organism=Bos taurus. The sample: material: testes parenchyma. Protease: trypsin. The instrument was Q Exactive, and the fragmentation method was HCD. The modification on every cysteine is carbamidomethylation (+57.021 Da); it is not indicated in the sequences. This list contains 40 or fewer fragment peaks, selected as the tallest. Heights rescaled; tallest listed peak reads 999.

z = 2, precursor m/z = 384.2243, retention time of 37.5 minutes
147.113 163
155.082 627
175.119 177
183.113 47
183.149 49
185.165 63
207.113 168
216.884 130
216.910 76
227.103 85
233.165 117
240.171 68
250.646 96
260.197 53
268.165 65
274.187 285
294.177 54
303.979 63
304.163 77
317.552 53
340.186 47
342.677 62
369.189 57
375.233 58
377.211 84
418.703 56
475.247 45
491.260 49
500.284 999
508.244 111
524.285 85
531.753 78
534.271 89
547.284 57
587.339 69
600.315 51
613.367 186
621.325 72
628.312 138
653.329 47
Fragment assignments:
b2	155.082
y1	175.119
internal PE	227.103
a3	240.171
y4 2+	250.646
b3	268.165
y2	274.187
internal LPE	340.186
y4	500.284
y5	613.367
Peptide: GPLPEVR, moderate
Observed mass: 766.434 Da